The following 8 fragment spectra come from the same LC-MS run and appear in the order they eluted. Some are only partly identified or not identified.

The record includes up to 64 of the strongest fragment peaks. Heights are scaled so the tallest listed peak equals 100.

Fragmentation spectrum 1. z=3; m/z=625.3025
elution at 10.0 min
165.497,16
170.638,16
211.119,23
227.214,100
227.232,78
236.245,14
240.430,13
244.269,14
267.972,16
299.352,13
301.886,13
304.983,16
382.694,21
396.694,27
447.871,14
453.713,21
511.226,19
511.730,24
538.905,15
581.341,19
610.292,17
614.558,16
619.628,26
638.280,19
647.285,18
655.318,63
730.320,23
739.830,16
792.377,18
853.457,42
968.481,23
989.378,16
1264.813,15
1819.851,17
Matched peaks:
581.341,y5
853.457,y8
968.481,y9
610.292,y11(2+)
655.318,b6
792.377,b7
396.694,b7(2+)
453.713,b8(2+)
511.226,b9(2+)
647.285,b12(2+)
211.119,b2-NH3
730.320,b14-H2O(2+)
619.628,parent-NH3(3+)
511.730,b9(2+) 13C
Candidate peptides:
1) ARPNSEHNN[+0.9840]GQSPSHLK (90%)
Modified residues: deamidation on N9
Elemental formula: C76H120N28O28
Precursor neutral mass: 1872.886 Da

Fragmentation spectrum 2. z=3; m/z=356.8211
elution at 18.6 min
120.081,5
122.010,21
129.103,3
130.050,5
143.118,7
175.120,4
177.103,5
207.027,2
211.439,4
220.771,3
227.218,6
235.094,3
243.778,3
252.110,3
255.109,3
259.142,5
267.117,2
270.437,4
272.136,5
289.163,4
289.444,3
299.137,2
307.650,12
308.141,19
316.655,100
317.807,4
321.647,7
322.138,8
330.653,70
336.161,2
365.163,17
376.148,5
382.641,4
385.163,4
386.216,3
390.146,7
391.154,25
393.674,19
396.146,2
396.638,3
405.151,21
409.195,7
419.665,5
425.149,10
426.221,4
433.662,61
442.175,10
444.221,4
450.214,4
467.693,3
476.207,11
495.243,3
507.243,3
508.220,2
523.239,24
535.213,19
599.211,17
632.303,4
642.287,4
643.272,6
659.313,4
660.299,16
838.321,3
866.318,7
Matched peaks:
272.136,b2
409.195,b3
523.239,b4
660.299,b5
330.653,b5(2+)
405.151,b6(2+)
866.318,b7
433.662,b7(2+)
255.109,b2-NH3
642.287,b5-H2O
643.272,b5-NH3
321.647,b5-H2O(2+)
322.138,b5-NH3(2+)
396.146,b6-H2O(2+)
396.638,b6-NH3(2+)
425.149,b7-NH3(2+)
495.243,a4
632.303,a5
838.321,a7
Candidate peptides:
1) DRHNHC[+45.9877]GIA (80%)
Precursor neutral mass: 1067.441 Da

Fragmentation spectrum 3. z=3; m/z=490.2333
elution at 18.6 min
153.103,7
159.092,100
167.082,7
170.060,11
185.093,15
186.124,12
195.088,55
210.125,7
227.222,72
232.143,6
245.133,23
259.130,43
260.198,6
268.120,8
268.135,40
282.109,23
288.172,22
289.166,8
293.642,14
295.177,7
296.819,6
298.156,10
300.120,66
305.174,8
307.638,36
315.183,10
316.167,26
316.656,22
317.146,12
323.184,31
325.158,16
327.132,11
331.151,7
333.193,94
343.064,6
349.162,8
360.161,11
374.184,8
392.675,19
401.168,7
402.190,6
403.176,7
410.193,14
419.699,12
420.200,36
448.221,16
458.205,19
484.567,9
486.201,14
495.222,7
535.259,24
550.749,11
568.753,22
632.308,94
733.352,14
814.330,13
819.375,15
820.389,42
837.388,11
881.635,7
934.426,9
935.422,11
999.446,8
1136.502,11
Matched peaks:
333.193,y2
448.221,y3
535.259,y4
632.308,y5
316.656,y5(2+)
733.352,y6
820.389,y7
935.422,y8
195.088,b2
323.184,b3
325.158,b6(2+)
837.388,b8
1136.502,b11
568.753,b11(2+)
315.183,y2-H2O
316.167,y2-NH3
305.174,b3-H2O
259.130,b5-NH3(2+)
360.161,b7-NH3(2+)
819.375,b8-H2O
410.193,b8-H2O(2+)
167.082,PS-H2O internal
185.093,PS internal
186.124,GK internal
282.109,PSD-H2O internal
300.120,PSD internal
327.132,PNN[+0.9840] internal
401.168,N[+0.9840]STP internal
486.201,PSDW internal
159.092,immonium W
Candidate peptides:
1) HGKPNN[+0.9840]STPSDWK (55%)
2) HGKPN[+0.9840]NSTPSDWK (40%)
Same sequence; the site is what is uncertain.
Precursor neutral mass: 1467.678 Da

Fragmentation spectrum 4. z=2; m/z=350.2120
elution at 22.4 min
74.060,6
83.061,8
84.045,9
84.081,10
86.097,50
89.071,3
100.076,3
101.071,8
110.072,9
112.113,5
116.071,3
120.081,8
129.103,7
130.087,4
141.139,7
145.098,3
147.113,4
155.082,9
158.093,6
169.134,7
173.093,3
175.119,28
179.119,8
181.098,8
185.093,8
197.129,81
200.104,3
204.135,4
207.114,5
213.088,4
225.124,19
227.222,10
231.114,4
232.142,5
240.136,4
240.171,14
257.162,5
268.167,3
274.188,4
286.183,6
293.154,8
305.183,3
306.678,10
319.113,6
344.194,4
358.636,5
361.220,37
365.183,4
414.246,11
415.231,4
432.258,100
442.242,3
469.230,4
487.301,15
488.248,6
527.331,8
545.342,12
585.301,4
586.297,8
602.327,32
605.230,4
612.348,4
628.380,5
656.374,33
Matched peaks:
175.119,y1
274.188,y2
361.220,y3
432.258,y4
545.342,y5
628.380,y6
155.082,b2
268.167,b3
158.093,y1-NH3
257.162,y2-NH3
344.194,y3-NH3
414.246,y4-H2O
415.231,y4-NH3
527.331,y5-H2O
240.171,a3
169.134,T[-18.0106]L-CO internal
179.119,T[-18.0106]L-H2O internal
197.129,T[-18.0106]L internal
86.097,immonium L/I
Candidate peptides:
1) AT[-18.0106]LASVR (85%)
Modified residues: dehydration on T2
Elemental formula: C30H54N10O9
Precursor neutral mass: 698.409 Da

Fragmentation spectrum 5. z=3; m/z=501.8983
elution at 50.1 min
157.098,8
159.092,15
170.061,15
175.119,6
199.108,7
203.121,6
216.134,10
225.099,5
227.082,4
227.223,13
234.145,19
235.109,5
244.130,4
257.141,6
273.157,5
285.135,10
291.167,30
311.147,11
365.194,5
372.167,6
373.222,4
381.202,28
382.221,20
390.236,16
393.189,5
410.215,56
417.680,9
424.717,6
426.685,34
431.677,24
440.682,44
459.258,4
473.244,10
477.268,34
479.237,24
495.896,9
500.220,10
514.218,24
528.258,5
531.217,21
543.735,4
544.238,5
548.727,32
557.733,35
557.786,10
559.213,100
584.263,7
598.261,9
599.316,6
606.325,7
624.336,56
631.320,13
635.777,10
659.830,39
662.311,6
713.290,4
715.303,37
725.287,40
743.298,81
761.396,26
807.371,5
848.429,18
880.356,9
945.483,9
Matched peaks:
234.145,y2
291.167,y3
390.236,y4
477.268,y5
624.336,y6
761.396,y7
381.202,y7(2+)
848.429,y8
424.717,y8(2+)
945.483,y9
473.244,y9(2+)
311.147,b3
410.215,b4
559.213,b5
743.298,b7
880.356,b8
440.682,b8(2+)
514.218,b9(2+)
557.733,b10(2+)
635.777,b12(2+)
216.134,y2-H2O
273.157,y3-H2O
459.258,y5-H2O
606.325,y6-H2O
393.189,b4-NH3
725.287,b7-H2O
431.677,b8-H2O(2+)
548.727,b10-H2O(2+)
598.261,b11-H2O(2+)
382.221,a4
531.217,a5
715.303,a7
495.896,parent-H2O(3+)
157.098,GV internal
225.099,SH internal
235.109,FS internal
244.130,SVG internal
257.141,HF-CO internal
285.135,HF internal
372.167,SHF internal
Candidate peptides:
1) RN[-17.0265]GVC[+45.9877]PSHFSVGSK (35%)
Precursor neutral mass: 1502.673 Da

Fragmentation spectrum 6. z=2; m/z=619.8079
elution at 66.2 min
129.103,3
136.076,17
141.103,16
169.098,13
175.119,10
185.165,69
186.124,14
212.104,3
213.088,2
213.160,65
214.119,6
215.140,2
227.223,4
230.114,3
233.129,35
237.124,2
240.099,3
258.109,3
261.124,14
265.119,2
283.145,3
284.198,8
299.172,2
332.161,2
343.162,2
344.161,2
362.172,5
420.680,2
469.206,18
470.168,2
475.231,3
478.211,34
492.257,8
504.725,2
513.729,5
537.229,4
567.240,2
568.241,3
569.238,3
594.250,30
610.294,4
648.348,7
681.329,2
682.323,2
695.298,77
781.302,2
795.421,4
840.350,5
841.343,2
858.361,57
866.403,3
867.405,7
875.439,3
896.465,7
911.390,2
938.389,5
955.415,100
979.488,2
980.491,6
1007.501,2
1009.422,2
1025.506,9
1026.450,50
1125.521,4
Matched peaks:
175.119,y1
537.229,y4
594.250,y5
695.298,y6
858.361,y7
955.415,y8
478.211,y8(2+)
1026.450,y9
513.729,y9(2+)
1125.521,y10
213.160,b2
284.198,b3
840.350,y7-H2O
841.343,y7-NH3
420.680,y7-H2O(2+)
938.389,y8-NH3
469.206,y8-H2O(2+)
1009.422,y9-NH3
504.725,y9-H2O(2+)
185.165,a2
141.103,AP-CO internal
169.098,AP internal
186.124,NV-CO internal
214.119,NV internal
233.129,PY-CO internal
237.124,YT-CO internal
261.124,PY internal
265.119,YT internal
332.161,APY internal
344.161,PYT-H2O internal
362.172,PYT internal
136.076,immonium Y
Candidate peptides:
1) LVAPYTGC[+45.9877]NVR (90%)
Precursor neutral mass: 1237.601 Da

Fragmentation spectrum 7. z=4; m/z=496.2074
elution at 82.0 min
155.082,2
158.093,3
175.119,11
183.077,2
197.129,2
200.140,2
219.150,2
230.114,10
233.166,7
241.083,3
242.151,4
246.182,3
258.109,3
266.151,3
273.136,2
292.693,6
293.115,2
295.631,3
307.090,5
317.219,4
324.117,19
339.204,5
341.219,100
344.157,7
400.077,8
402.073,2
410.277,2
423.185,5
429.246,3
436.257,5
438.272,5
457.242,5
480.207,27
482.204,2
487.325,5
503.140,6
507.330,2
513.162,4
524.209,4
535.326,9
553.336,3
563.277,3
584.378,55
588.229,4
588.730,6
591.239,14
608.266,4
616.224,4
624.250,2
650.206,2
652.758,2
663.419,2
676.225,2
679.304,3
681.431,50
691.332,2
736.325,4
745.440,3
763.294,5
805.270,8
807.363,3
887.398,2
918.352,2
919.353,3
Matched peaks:
175.119,y1
324.117,y2
423.185,y3
480.207,y4
608.266,y5
679.304,y6
736.325,y7
807.363,y8
763.294,y13(2+)
230.114,b2
344.157,b3
457.242,b4
918.352,b7
158.093,y1-NH3
307.090,y2-NH3
591.239,y5-NH3
429.246,a4
258.109,EAG internal
Candidate peptides:
1) TQNIYEMQEAGAQGVC[+45.9877]R with a potassium ion in place of a proton (+37.956 Da); the site is not settled (40%)
Precursor neutral mass: 1980.800 Da

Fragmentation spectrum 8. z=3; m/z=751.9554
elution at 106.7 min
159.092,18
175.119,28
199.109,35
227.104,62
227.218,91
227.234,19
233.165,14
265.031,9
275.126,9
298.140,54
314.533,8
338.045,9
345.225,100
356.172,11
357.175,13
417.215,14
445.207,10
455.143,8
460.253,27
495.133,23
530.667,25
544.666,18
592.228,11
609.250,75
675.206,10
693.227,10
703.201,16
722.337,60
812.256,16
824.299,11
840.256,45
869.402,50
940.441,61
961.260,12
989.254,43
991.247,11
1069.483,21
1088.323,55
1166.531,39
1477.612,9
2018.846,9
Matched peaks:
175.119,y1
345.225,y3
460.253,y4
609.250,y5
722.337,y6
869.402,y7
940.441,y8
1069.483,y9
1166.531,y10
265.031,b2
703.201,b5
840.256,b6
989.254,b7
495.133,b7(2+)
1088.323,b8
544.666,b8(2+)
693.227,b11(2+)
592.228,y5-NH3
675.206,a5
812.256,a6
961.260,a7
199.109,PE-CO internal
227.104,PE internal
275.126,HH internal
298.140,PEA internal
445.207,PEAF internal
159.092,immonium W
Candidate peptides:
1) C[+45.9877]DWDHHC[+45.9877]VPEAFIC[+45.9877]N[+0.9840]GIR (90%)
Precursor neutral mass: 2252.844 Da

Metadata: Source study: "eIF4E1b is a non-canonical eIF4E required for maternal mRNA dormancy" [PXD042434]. Origin (species): Danio rerio. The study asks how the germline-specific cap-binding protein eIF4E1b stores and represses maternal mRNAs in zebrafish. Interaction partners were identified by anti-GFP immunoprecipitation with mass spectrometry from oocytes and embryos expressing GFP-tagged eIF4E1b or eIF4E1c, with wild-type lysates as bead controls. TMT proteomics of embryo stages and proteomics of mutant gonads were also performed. Proteolysis: trypsin. Fragmentation used: HCD.